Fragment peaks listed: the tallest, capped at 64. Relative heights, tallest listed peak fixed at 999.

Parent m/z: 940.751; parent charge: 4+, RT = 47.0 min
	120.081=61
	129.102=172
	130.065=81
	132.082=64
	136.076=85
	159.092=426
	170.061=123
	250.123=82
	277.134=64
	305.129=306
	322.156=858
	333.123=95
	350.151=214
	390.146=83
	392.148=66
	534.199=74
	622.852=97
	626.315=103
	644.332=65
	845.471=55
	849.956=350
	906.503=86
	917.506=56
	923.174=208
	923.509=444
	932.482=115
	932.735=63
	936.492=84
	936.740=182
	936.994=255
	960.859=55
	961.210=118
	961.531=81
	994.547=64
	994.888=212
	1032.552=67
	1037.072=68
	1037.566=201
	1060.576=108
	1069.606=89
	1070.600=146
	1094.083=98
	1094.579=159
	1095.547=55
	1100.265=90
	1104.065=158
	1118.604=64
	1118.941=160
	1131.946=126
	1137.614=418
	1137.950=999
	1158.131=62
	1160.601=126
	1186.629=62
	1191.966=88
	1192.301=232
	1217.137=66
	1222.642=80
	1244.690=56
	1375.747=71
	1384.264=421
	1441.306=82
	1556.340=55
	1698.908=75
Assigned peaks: 1060.576: y9, 1244.690: y11 +AI, 622.852: y11²⁺, 1698.908: y15, 849.956: y15²⁺, 906.503: y16²⁺ +L, 1037.072: y18²⁺ +NF, 1094.083: y19²⁺ +N, 1158.131: y20²⁺ +K, 1222.642: y21²⁺ +E, 1384.264: y24²⁺ +PLL, 923.174: y24³⁺, 960.859: y25³⁺ +L, 994.547: y26³⁺ +T, 1037.566: y27³⁺ +E, 1070.600: y28³⁺ +V, 1118.604: y30³⁺ +GS, 1137.614: y31³⁺ +G, 1191.966: y32³⁺ +Y, 350.151: b2 +WY, 129.102: y1-H2O, 1375.747: y24-NH3²⁺, 322.156: a2, 936.492: prec-NH3⁴⁺, 120.081: Imm-F, 136.076: Imm-Y, 159.092: Imm-W, 923.509: y24³⁺ M+1, 936.740: prec-NH3⁴⁺ M+1, 936.994: prec-NH3⁴⁺ M+2, 994.888: y26³⁺ M+1, 1094.579: y19²⁺ M+1, 1118.941: y30³⁺ M+1, 1137.950: y31³⁺ M+1, 1192.301: y32³⁺ M+1
What it could be:
  WYGGSVETLPLLEKNNFLPELDAISKEVRENAK (secure)
Calculated monoisotopic mass: 3758.9519 Da | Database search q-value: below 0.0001 | Protein match: LL-diaminopimelate aminotransferase (dapL, Q6LX26) | Location: 149-181 | Neutral mass: 3758.975 Da

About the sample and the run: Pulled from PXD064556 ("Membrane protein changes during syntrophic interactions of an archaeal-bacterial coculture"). The study covers Nitratidesulfovibrio vulgaris str. Hildenborough and Methanococcus maripaludis S2. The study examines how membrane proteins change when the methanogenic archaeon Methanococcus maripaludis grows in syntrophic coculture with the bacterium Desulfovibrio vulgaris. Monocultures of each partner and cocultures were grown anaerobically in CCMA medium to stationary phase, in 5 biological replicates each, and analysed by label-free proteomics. Sample conditions: treatment: monoculture; material: whole cells; medium: CCMA medium, anaerobic, 37 °C; time: stationary phase. The digesting enzyme was trypsin. Which instrument and fragmentation? Orbitrap Exploris 480 and HCD.